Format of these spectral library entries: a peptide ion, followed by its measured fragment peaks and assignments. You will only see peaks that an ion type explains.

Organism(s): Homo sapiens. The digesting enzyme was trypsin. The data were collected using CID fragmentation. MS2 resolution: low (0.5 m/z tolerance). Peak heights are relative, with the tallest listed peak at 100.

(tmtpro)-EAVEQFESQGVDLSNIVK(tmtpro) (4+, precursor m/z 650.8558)
pic 275.7 intensité 4.87 "y2++"
pic 451.3 intensité 75.59 "y1"
pic 452.2 intensité 12.38 "y1 isotope"
pic 504.8 intensité 17.88 "b6++"
pic 505.3 intensité 5.88 "b2"
pic 550.4 intensité 100.00 "y2"
pic 551.3 intensité 17.92 "y2 isotope"
pic 569.3 intensité 17.03 "b7++"
pic 604.4 intensité 13.20 "b3"
pic 612.8 intensité 12.71 "b8++"
pic 624.9 intensité 12.35 "y9++"
pic 688.9 intensité 4.03 "y10++"
pic 705.3 intensité 14.56 "b10++"
pic 732.4 intensité 9.90 "y11++"
pic 754.8 intensité 21.55 "b11++"
pic 796.9 intensité 4.64 "y12++"
pic 812.4 intensité 4.65 "b12++"
pic 861.4 intensité 11.55 "b5"
pic 862.4 intensité 6.87 "b5 isotope"
pic 868.9 intensité 12.01 "b13++"
pic 912.4 intensité 5.00 "b14++"
pic 1008.6 intensité 4.66 "b6"
pic 1025.9 intensité 15.94 "b16++"
pic 1137.5 intensité 4.02 "b7"
Est. probability: 0.99

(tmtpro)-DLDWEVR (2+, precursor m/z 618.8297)
pic 175.1 intensité 1.26 "y1"
pic 257.2 intensité 4.05 "y2-NH3"
pic 274.2 intensité 35.45 "y2"
pic 420.2 intensité 18.33 "b1"
pic 533.3 intensité 3.21 "b2"
pic 589.3 intensité 97.80 "y4"
pic 590.2 intensité 17.19 "y4 isotope"
pic 609.8 intensité 8.16 "prec-H2O++"
pic 648.3 intensité 100.00 "b3"
pic 649.3 intensité 8.44 "b3 isotope"
pic 817.4 intensité 21.14 "y6"
pic 834.4 intensité 7.12 "b4"
pic 835.3 intensité 1.25 "b4 isotope"
pic 935.4 intensité 2.93 "a5"
pic 963.4 intensité 55.03 "b5"
pic 1062.5 intensité 7.20 "b6"
Est. probability: 0.99

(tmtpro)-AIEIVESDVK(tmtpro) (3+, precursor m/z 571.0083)
pic 276.2 intensité 82.47 "y2++"
pic 415.7 intensité 19.95 "b5++"
pic 451.4 intensité 100.00 "y1"
pic 452.3 intensité 16.93 "y1 isotope"
pic 480.3 intensité 34.96 "b6++"
pic 490.8 intensité 27.91 "y6++"
pic 523.8 intensité 8.42 "b7++"
pic 550.4 intensité 35.13 "y2"
pic 551.4 intensité 4.29 "y2 isotope"
pic 581.3 intensité 16.25 "b8++"
pic 618.3 intensité 5.38 "b3"
pic 630.8 intensité 75.68 "b9++"
pic 665.4 intensité 7.48 "y3"
pic 731.5 intensité 15.94 "b4"
pic 732.4 intensité 4.86 "b4 isotope"
pic 752.4 intensité 6.12 "y4"
pic 830.6 intensité 12.12 "b5"
pic 831.5 intensité 3.43 "b5 isotope"
pic 1161.6 intensité 4.41 "b8"
Est. probability: 0.99

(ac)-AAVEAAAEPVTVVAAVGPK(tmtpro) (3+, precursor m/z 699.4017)
pic 274.7 intensité 5.09 "y2++"
pic 284.2 intensité 5.40 "b3"
pic 413.2 intensité 11.44 "b4"
pic 451.3 intensité 4.89 "y1"
pic 484.2 intensité 24.69 "b5"
pic 485.2 intensité 6.79 "b5 isotope"
pic 548.4 intensité 100.00 "y2"
pic 549.3 intensité 32.42 "y2 isotope"
pic 555.3 intensité 44.73 "b6"
pic 556.3 intensité 15.17 "b6 isotope"
pic 605.4 intensité 65.33 "y3"
pic 606.4 intensité 21.31 "y3 isotope"
pic 626.3 intensité 55.42 "b7"
pic 627.3 intensité 16.35 "b7 isotope"
pic 671.8 intensité 16.72 "y11++"
pic 735.9 intensité 28.12 "y12++"
pic 746.9 intensité 9.86 "b16++"
pic 755.3 intensité 27.71 "b8"
pic 771.9 intensité 16.65 "y13++"
pic 774.9 intensité 19.80 "b17++"
pic 806.9 intensité 3.92 "y14++"
pic 907.0 intensité 3.56 "y16++"
Est. probability: 0.99

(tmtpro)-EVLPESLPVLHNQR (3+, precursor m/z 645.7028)
pic 334.2 intensité 4.92 "y5++"
pic 406.2 intensité 3.97 "a1"
pic 417.2 intensité 8.98 "y3"
pic 432.2 intensité 35.67 "y7++"
pic 434.3 intensité 12.18 "b1"
pic 488.8 intensité 4.42 "y8++"
pic 527.8 intensité 8.49 "b7-H2O++"
pic 532.3 intensité 8.46 "y9++"
pic 533.3 intensité 49.90 "b2"
pic 534.3 intensité 7.84 "b2 isotope"
pic 554.3 intensité 22.62 "y4"
pic 555.2 intensité 4.30 "y4 isotope"
pic 618.5 intensité 13.68 "a3"
pic 628.3 intensité 8.43 "b3-H2O"
pic 667.4 intensité 19.13 "y5"
pic 668.4 intensité 4.41 "y5 isotope"
pic 759.9 intensité 3.34 "b11++"
pic 766.5 intensité 7.34 "y6"
pic 863.5 intensité 100.00 "y7"
pic 872.5 intensité 9.59 "b5"
pic 873.5 intensité 4.54 "b5 isotope"
pic 941.5 intensité 17.30 "b6-H2O"
pic 942.6 intensité 7.24 "b6-H2O isotope"
pic 959.5 intensité 13.12 "b6"
pic 976.6 intensité 3.59 "y8"
pic 1054.6 intensité 8.57 "b7-H2O"
pic 1055.7 intensité 4.57 "b7-H2O isotope"
pic 1063.6 intensité 3.92 "y9"
pic 1072.6 intensité 19.58 "b7"
pic 1073.6 intensité 6.48 "b7 isotope"
Est. probability: 0.99